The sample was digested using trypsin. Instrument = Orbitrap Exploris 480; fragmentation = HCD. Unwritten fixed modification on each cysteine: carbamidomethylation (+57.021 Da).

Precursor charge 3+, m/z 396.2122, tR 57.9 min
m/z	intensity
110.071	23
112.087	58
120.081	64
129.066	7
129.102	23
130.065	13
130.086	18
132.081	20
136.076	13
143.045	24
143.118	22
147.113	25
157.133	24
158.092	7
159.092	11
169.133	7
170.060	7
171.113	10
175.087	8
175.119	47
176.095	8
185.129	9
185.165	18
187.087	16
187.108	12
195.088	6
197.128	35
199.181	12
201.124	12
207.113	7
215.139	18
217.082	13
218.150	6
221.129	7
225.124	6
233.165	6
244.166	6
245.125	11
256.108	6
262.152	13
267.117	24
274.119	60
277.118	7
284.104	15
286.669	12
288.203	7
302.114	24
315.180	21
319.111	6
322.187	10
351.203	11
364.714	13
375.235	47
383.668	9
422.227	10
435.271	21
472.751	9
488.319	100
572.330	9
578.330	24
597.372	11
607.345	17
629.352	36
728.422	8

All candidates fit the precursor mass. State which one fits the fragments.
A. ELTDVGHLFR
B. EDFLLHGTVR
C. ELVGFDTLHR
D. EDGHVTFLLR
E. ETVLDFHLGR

It's A: ELTDVGHLFR. b and y ion matches: 11 for A, 2 for B, 2 for C, 2 for D and 3 for E.

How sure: 99%
Peak annotations: 110.071 -> imm H, 112.087 -> imm R-NH3, 120.081 -> imm F, 158.092 -> y1-NH3, 175.119 -> y1, 215.139 -> a2, 225.124 -> b2-H2O, 286.669 -> y4²⁺, 315.180 -> y5²⁺, 322.187 -> y2, 364.714 -> y6²⁺, 422.227 -> y7²⁺, 435.271 -> y3, 472.751 -> y8²⁺, 572.330 -> y4, 629.352 -> y5, 728.422 -> y6